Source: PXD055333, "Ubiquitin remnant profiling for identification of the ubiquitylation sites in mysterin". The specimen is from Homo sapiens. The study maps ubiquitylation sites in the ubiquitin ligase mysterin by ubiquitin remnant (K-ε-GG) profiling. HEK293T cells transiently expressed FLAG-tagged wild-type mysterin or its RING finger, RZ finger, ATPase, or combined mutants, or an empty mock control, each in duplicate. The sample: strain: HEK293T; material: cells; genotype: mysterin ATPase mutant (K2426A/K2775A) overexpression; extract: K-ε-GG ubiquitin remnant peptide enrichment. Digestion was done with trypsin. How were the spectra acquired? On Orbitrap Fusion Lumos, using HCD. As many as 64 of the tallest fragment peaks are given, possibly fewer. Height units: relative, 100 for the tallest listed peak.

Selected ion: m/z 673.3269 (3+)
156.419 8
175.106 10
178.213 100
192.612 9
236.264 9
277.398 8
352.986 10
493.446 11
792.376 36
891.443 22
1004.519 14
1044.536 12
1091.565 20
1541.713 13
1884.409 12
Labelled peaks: y6 at 792.376; y7 at 891.443; y8 at 1004.519; y9 at 1091.565; a2 at 175.106
Top candidate: TTDFSDFLSIVGC[Carbamidomethyl]TK[GG]GR
Match confidence: probable
Elemental formula: C86H136N24O30S
Precursor mass error: +0.7 ppm
Protein's organism: Homo sapiens
Measured neutral mass: 2016.959 Da